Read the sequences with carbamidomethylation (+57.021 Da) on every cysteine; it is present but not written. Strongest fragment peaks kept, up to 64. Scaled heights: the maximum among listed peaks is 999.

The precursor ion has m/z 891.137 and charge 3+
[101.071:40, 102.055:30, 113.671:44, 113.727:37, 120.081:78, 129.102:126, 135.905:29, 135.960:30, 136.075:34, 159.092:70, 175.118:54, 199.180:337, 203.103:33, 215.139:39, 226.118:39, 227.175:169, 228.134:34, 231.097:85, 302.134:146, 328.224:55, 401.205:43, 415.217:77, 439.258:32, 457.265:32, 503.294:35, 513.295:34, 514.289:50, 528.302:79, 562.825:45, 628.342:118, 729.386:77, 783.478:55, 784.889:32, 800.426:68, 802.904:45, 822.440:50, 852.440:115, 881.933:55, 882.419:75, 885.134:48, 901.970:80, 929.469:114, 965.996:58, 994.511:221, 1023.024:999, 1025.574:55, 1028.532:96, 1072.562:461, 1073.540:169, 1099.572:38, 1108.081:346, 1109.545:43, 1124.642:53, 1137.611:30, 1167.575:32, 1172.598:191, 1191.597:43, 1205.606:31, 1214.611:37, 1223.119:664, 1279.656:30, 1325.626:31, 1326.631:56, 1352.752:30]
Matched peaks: no ion series assigned
Likeliest peptide: no confident match

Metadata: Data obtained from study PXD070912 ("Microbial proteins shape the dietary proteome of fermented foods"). Sample details: material: tempeh; extract: SDS lysate, S-Trap tryptic peptides. The proteins had been digested by trypsin. The mass spectrometer used was Orbitrap Exploris 480, with HCD as the fragmentation method.